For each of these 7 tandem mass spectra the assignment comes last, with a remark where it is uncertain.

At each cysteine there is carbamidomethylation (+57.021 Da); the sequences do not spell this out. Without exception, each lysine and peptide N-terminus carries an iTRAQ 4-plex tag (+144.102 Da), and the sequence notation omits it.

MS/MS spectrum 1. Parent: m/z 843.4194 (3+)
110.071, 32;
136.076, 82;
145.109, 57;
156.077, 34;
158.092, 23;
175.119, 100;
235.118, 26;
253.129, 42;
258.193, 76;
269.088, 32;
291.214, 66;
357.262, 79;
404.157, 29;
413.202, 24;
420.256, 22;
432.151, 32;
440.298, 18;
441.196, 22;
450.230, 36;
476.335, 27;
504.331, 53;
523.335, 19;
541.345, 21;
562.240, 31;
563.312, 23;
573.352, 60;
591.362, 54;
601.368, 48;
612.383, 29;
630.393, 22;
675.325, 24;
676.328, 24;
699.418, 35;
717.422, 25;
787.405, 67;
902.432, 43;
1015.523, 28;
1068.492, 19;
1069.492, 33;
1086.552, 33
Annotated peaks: 175.119 (y1 +R), 450.230 (y4 +STS), 563.312 (y5 +I), 787.405 (y7 +SH), 902.432 (y8 +D), 1015.523 (y9 +I), 1086.552 (y10 +A), 258.193 (b1 +L), 357.262 (b2 +V), 630.393 (b5 +TTA), 717.422 (b6 +S), 158.092 (y1-NH3), 440.298 (b3-H2O), 541.345 (b4-H2O), 612.383 (b5-H2O), 699.418 (b6-H2O), 110.071 (Imm-H), 136.076 (Imm-Y), 145.109 (intact tag)
ID: LVTTASYSSGDSQAIDSHISTSR at M+1 (99%)

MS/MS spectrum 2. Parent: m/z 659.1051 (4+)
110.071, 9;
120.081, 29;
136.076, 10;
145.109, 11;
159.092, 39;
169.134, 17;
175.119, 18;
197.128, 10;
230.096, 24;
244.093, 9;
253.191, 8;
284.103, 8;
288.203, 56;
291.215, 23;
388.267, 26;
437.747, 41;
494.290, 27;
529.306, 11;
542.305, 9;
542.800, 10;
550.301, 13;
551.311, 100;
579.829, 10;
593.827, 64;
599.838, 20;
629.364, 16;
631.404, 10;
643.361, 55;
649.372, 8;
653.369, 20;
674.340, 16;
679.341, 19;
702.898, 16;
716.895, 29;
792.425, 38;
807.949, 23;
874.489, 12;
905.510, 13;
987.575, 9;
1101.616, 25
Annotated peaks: 175.119 (y1 +R), 288.203 (y2 +L), 550.301 (y4 +FD), 679.341 (y5 +E), 792.425 (y6 +L), 905.510 (y7 +I), 631.404 (b3 +KVD), 874.489 (b5 +NE), 437.747 (b5^2), 987.575 (b6 +L), 494.290 (b6^2), 1101.616 (b7 +N), 551.311 (b7^2), 599.838 (b8^2 +P), 649.372 (b9^2 +V), 542.305 (b7-H2O^2), 542.800 (b7-NH3^2), 169.134 (int(PV-CO)), 197.128 (int(PV)), 244.093 (int(NE)), 120.081 (Imm-F), 159.092 (Imm-W), 145.109 (intact tag)
ID: KVDNELNPVWNEILEFDLR at M+2 (85%); alternatively KVDNELNPVWN(deam)EILEFDLR at M+1 (10%)
Either deamidation, or the instrument picked a heavier isotope.

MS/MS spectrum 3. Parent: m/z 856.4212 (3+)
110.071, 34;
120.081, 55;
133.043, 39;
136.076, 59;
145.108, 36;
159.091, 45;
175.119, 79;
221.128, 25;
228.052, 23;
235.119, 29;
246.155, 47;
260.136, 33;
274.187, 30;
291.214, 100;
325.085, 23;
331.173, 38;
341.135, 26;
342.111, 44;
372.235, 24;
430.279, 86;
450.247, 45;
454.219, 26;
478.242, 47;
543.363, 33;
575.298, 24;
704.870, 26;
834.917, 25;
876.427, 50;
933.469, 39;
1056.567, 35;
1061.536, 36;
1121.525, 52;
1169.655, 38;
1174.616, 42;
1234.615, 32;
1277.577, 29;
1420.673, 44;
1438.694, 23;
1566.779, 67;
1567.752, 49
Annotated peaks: 342.111 (y2 +CY), 933.469 (b8), 1061.536 (b9 +Q), 1174.616 (b10 +L), 704.870 (b12^2 +PH), 834.917 (b14^2 +ME), 876.427 (b15-H2O^2), 110.071 (Imm-H), 133.043 (Imm-C(cam)), 136.076 (Imm-Y), 145.108 (intact tag)
ID: SQSTGSLQQLPHMETLMVLCY (75%)

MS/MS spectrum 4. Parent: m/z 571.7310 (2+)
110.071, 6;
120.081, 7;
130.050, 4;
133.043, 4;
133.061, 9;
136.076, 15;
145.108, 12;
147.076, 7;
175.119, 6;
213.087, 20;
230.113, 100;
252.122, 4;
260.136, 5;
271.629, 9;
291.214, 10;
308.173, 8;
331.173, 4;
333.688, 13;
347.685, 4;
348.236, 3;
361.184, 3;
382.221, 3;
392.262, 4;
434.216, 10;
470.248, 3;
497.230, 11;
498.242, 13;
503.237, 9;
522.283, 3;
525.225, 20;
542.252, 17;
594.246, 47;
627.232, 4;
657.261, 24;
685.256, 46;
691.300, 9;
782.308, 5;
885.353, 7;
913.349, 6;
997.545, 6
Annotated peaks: 133.061 (y1 +N), 230.113 (y2 +P), 308.173 (b1 +Y), 525.225 (b3 +GC), 685.256 (b4 +C), 782.308 (b5 +P), 913.349 (b6 +M), 213.087 (y2-NH3), 497.230 (a3), 657.261 (a4), 885.353 (a6), 133.043 (Imm-C(cam)), 136.076 (Imm-Y), 145.108 (intact tag)
ID: YGCCPMPN (99%)

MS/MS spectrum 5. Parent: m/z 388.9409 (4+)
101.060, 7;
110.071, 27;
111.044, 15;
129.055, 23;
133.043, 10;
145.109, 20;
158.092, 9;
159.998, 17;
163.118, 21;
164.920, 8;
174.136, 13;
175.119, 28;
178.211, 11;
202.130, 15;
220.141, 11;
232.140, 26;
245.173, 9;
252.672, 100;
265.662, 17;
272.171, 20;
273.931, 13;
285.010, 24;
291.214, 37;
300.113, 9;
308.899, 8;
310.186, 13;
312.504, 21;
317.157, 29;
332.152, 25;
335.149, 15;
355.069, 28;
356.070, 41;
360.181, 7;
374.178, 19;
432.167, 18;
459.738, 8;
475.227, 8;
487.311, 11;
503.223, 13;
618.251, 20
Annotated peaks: 291.214 (y1 +K), 252.672 (y3^2 +GR), 310.186 (y4^2 +D), 312.504 (y6^3 +CR), 202.130 (b1 +G), 317.157 (b2 +N(deam)), 374.178 (b3 +G), 503.223 (b4 +E), 618.251 (b5 +D), 487.311 (y3-NH3), 459.738 (y6-NH3^2), 174.136 (a1), 475.227 (a4), 432.167 (int(DCR)), 133.043 (Imm-C(cam)), 145.109 (intact tag)
ID: GN(deam)GEDCRDGRK (99%)

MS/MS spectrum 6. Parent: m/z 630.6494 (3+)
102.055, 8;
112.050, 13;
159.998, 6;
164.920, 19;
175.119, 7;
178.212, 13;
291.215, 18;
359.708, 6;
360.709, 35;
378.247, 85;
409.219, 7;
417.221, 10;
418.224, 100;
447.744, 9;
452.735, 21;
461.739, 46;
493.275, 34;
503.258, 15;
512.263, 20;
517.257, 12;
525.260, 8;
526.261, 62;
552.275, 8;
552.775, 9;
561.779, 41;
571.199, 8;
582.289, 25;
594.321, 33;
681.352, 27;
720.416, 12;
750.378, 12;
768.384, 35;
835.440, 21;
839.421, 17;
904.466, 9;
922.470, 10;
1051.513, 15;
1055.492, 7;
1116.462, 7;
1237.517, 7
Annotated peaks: 291.215 (y1 +K), 378.247 (y2 +S), 493.275 (y3 +D), 594.321 (y4 +T), 681.352 (y5 +S), 768.384 (y6 +S), 839.421 (y7 +A), 1055.492 (y9 +SE), 720.416 (b4), 360.709 (b4^2), 835.440 (b5 +D), 418.224 (b5^2), 922.470 (b6 +S), 461.739 (b6^2), 1051.513 (b7 +E), 526.261 (b7^2), 561.779 (b8^2 +A), 750.378 (y6-H2O), 409.219 (b5-H2O^2), 904.466 (b6-H2O), 452.735 (b6-H2O^2), 517.257 (b7-H2O^2), 552.775 (b8-H2O^2), 102.055 (Imm-E)
ID: KSTDDSEASSTDSK (99%)

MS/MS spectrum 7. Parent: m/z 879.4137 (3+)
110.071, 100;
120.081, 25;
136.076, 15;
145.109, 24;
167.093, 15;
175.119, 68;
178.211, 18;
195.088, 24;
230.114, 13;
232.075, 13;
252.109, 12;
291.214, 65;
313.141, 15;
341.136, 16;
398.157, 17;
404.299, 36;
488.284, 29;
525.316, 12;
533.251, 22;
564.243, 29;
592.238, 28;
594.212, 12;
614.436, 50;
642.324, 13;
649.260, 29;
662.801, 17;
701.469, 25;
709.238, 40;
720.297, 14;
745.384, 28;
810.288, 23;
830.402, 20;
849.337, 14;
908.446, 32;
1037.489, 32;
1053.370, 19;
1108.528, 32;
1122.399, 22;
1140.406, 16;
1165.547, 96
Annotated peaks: 291.214 (y1 +K), 404.299 (y2 +L), 614.436 (y4 +PL), 701.469 (y5 +S), 594.212 (b3 +ECC), 709.238 (b4 +D), 810.288 (b5 +T), 1053.370 (b7 +QD), 1140.406 (b8 +S), 1122.399 (b8-H2O), 120.081 (Imm-F), 145.109 (intact tag)
ID: ECCDTQDSVACFSTQSPLLK at M+2 (90%)

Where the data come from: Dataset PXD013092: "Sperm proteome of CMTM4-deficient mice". organism=Mus musculus. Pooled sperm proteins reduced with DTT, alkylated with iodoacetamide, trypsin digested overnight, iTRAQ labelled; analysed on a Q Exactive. The sample: material: sperm; itraq mix: Cmtm4 knockout and wild type. For digestion, trypsin was used. Instrument used: Q Exactive.